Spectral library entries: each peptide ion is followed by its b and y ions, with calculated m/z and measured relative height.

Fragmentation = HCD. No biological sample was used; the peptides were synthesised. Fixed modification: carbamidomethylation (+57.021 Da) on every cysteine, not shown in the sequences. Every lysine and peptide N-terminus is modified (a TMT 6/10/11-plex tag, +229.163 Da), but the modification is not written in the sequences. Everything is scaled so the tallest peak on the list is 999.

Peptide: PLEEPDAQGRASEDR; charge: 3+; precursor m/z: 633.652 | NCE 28
175.12 290 y1
290.15 340 y2
440.31 30 b2
495.24 999 y9^2
506.22 10 y4
569.35 70 b3
577.26 40 y5
601.28 360 y11^2
661.85 30 b10^2
665.80 100 y12^2
697.37 10 b11^2
698.39 200 b4
786.87 10 y14^2
805.40 320 b13^2
862.92 270 b14^2
910.47 220 b6
981.51 10 b7

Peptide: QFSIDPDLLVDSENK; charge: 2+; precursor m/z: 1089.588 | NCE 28
358.23 260 b1
376.28 100 y1
490.32 140 y2
505.30 140 b2
592.33 190 b3
619.36 40 y3
705.41 140 b4
706.39 400 y4
820.44 999 b5
917.49 10 b6
920.49 110 y6
1032.52 170 b7
1145.60 70 b8
1146.66 190 y8
1258.69 60 b9
1261.68 20 y9
1357.76 50 b10
1358.74 689 y10
1472.78 90 b11
1473.76 170 y11
1586.85 20 y12
1673.88 40 y13
1688.86 10 b13
1802.90 10 b14
1820.95 50 y14

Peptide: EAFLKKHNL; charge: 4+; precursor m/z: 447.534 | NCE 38
132.10 30 y1
246.14 40 y2
359.21 120 b1
383.20 40 y3
430.25 300 b2
453.30 20 y7^3
468.98 999 b6^3
514.66 310 b7^3
524.33 160 b5^2
552.68 40 b8^3
577.32 300 b3
605.91 20 y6^2
679.44 80 y7^2
690.40 20 b4
702.96 10 b6^2
714.96 10 y8^2
740.46 20 y4

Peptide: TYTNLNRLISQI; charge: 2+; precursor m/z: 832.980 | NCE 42
132.10 40 y1
260.16 40 y2
331.22 799 b1
347.19 70 y3
422.26 40 y7^2
494.28 509 b2
546.80 420 b7^2
595.33 450 b3
603.35 110 b8^2
659.89 60 b9^2
703.40 50 b10^2
709.37 999 b4
729.46 80 y6
767.43 50 b11^2
822.46 420 b5
843.50 130 y7
936.50 260 b6
956.59 70 y8
1070.63 120 y9
1171.68 120 y10
1334.74 170 y11

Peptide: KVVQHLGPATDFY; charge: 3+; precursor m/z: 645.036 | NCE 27
182.08 304 y1
329.15 434 y2
457.32 87 b4^2
525.84 695 b5^2
582.39 695 b6^2
610.90 608 b7^2
694.94 261 b9^2
713.31 43 y6
745.47 87 b10^2
770.34 43 y7
802.98 999 b11^2
876.51 174 b12^2

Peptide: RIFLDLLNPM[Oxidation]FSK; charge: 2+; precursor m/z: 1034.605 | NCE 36
376.28 250 y1
386.27 166 b1
463.31 208 y2
607.88 42 b8^2
610.38 166 y3
646.42 42 b3
759.51 83 b4
854.46 125 y5
874.53 999 b5
987.62 83 b6
1100.70 83 b7
1194.68 83 y8
1214.75 291 b8

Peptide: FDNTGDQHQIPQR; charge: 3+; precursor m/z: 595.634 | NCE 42
175.12 490 y1
303.18 70 y2
377.24 120 b1
389.72 80 y6^2
400.23 999 y3
492.27 370 b2
513.31 430 y4
572.76 120 b8^2
590.30 30 y10^2
606.31 300 b3
636.79 100 b9^2
641.37 569 y5
707.36 90 b4
764.38 120 b5
778.43 160 y6
879.40 659 b6
906.49 30 y7
1007.46 310 b7

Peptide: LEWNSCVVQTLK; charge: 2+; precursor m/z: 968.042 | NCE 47
343.25 709 b1
376.28 430 y1
472.30 999 b2
489.36 160 y2
590.41 140 y3
658.38 200 b3
718.47 80 y4
772.42 220 b4
817.53 50 y5
859.45 120 b5
1019.48 150 b6
1118.55 60 b7
1217.62 30 b8

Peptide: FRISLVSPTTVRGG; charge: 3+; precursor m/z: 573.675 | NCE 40
133.06 50 y2
267.17 310 b2^2
289.16 90 y3
344.19 290 y7^2
367.23 260 b4^2
377.24 80 b1
423.77 230 b5^2
473.31 320 b6^2
489.28 400 y5
516.82 490 b7^2
565.35 90 b8^2
590.33 400 y6
615.87 290 b9^2
666.40 200 b10^2
687.38 999 y7
774.41 909 y8
846.54 210 b5
873.48 340 y9
986.56 180 y10
1032.64 150 b7
1073.59 160 y11